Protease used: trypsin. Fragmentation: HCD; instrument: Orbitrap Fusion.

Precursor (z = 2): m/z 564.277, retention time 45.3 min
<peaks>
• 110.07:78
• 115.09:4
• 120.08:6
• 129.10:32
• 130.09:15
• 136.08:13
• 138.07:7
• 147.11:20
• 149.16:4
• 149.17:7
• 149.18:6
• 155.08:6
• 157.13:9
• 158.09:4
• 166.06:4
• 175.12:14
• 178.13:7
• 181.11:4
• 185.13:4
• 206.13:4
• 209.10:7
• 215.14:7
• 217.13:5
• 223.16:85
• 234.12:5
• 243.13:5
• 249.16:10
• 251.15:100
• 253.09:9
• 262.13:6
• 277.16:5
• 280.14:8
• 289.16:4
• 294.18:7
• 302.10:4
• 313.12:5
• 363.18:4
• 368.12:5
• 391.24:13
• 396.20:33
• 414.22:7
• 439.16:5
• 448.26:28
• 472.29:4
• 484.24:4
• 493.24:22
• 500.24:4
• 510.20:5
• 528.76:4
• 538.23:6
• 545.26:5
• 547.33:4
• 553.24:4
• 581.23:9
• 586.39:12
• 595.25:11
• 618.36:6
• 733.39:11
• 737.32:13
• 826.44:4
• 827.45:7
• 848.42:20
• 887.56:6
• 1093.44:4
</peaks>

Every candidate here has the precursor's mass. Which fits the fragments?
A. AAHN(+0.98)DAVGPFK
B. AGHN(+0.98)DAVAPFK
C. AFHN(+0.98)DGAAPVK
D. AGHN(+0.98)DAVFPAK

(A)
Matched b and y ions per candidate: 14 for A, 6 for B, 2 for C and 3 for D.

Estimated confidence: very high
Peak assignments: imm H at 110.07 | a2 at 115.09 | imm F at 120.08 | y1-H2O at 129.10 | y1-NH3 at 130.09 | y1 at 147.11 | b3-H2O at 262.13 | y2-NH3 at 277.16 | b3 at 280.14 | y2 at 294.18 | int. N(+0.98)DA at 302.10 | int. HN(+0.98)D at 368.12 | y3 at 391.24 | int. AHN(+0.98)D at 439.16 | y4 at 448.26 | y9-H2O^2 at 484.24 | y9^2 at 493.24 | b5 at 510.20 | y10^2 at 528.76 | y5 at 547.33 | a6 at 553.24 | b6 at 581.23 | y6 at 618.36 | y7 at 733.39 | b8 at 737.32 | y8 at 848.42